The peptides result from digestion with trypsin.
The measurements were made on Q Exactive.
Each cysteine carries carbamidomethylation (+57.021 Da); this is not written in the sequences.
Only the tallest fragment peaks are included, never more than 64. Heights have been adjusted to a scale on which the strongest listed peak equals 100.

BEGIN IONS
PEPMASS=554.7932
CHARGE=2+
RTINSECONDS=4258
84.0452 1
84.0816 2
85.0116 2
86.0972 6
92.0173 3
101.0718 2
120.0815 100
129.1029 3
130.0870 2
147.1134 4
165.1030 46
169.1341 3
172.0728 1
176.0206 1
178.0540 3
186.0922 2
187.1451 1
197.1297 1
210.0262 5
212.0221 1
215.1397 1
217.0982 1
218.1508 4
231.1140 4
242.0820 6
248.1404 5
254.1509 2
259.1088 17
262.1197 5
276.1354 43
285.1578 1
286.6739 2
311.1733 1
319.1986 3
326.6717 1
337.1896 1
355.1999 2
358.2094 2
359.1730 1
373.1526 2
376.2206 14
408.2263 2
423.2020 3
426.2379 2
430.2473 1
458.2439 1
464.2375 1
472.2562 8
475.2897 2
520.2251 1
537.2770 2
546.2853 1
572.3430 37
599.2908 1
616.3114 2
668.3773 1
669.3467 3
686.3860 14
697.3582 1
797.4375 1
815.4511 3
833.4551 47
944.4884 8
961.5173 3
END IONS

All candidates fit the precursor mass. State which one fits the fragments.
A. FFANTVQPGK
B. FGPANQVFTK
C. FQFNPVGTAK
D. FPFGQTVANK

FQFNPVGTAK, labeled C.

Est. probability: 99%
Fragment assignments: 147.1134 [y(1)], 218.1508 [y(2)], 319.1986 [y(3)], 376.2206 [y(4)], 475.2897 [y(5)], 572.3430 [y(6)], 286.6739 [y(6)^2], 686.3860 [y(7)], 833.4551 [y(8)], 961.5173 [y(9)], 276.1354 [b(2)], 423.2020 [b(3)], 129.1029 [y(1)-H2O], 130.0870 [y(1)-NH3], 358.2094 [y(4)-H2O], 668.3773 [y(7)-H2O], 815.4511 [y(8)-H2O], 408.2263 [y(8)-H2O^2], 944.4884 [y(9)-NH3], 472.2562 [y(9)-H2O^2], 259.1088 [b(2)-NH3], 520.2251 [b(4)-NH3], 248.1404 [a(2)], 546.2853 [prec-NH3^2], 169.1341 [internal-PV-CO], 197.1297 [internal-PV], 254.1509 [internal-PVG], 262.1197 [internal-FN], 311.1733 [internal-NPV], 355.1999 [internal-PVGT], 359.1730 [internal-FNP], 426.2379 [internal-PVGTA], 458.2439 [internal-FNPV], 84.0452 [imm(Q-NH3)], 84.0816 [imm(K-NH3)], 101.0718 [imm(Q)], 120.0815 [imm(F)]